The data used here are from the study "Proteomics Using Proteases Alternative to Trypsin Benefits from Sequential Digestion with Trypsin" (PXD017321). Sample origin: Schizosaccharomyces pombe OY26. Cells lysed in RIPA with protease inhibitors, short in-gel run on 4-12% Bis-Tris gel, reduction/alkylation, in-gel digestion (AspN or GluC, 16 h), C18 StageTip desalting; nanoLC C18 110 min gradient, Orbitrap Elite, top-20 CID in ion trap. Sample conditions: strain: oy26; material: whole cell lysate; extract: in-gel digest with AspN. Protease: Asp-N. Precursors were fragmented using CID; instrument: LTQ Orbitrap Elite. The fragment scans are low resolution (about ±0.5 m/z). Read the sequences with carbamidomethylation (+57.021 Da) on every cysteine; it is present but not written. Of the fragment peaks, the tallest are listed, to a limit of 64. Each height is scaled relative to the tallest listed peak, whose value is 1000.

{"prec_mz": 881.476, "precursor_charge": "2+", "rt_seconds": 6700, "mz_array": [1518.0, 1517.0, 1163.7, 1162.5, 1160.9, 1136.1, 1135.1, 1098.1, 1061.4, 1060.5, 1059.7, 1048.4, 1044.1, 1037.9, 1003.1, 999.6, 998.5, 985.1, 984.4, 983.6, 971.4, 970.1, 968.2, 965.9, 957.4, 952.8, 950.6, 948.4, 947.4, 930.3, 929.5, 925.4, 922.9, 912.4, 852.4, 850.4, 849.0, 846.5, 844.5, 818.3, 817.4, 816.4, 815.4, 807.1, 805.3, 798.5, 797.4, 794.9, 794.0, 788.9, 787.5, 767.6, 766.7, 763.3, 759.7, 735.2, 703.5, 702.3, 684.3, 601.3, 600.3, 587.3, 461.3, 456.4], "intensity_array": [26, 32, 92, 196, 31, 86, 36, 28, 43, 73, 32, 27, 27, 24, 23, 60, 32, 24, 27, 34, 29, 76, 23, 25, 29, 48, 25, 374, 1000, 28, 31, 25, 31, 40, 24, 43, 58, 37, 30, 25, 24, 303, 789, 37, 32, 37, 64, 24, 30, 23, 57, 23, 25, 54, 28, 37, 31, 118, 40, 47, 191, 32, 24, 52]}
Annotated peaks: 947.4 = y(9), 815.4 = b(7), 948.4 = y(9) isotope, 816.4 = b(7) isotope, 1162.5 = b(10), 600.3 = y(6), 702.3 = b(6), 1163.7 = b(10) isotope, 1060.5 = y(10), 797.4 = b(7)-18, 999.6 = b(9), 787.5 = a(7), 763.3 = y(7), 601.3 = y(6) isotope, 850.4 = y(8), 1061.4 = y(10) isotope, 684.3 = b(6)-18, 912.4 = b(8), 703.5 = b(6) isotope, 929.5 = y(9)-18
Candidate: DLMTKILPSYPTGVNI [confident, 99%]
Modified residues: none
Molecular formula: C80H132N18O24S
Share of listed intensity explained: 72%
From protein: 2-oxoglutarate dehydrogenase, mitochondrial (kgd1, O74378)
Location: 589-604
Neutral mass: 1760.937 Da